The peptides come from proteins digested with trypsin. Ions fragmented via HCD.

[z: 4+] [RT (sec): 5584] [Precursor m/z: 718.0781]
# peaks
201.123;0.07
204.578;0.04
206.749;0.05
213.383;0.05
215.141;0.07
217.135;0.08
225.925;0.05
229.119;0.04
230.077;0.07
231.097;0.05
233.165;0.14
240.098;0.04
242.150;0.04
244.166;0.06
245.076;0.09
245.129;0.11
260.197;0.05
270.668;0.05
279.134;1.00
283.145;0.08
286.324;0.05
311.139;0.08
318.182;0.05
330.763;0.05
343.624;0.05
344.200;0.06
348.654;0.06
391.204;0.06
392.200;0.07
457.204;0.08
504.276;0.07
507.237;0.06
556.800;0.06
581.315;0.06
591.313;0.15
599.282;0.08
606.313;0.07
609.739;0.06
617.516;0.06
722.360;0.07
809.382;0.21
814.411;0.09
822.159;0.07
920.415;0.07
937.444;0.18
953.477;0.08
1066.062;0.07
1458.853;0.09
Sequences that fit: {"NDNLIHFVC[+57.0215]MTTEDEIQSMSESLR": 0.90}
Elemental formula: C118H189N33O44S3
Theoretical neutral mass: 2868.2728 Da
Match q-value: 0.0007
Fragment assignments:
m/z 230.077: b2
m/z 457.204: b4
m/z 504.276: y4
m/z 591.313: y5
m/z 722.360: y6
m/z 809.382: y7
m/z 920.415: y8-NH3
m/z 937.444: y8
m/z 953.477: b8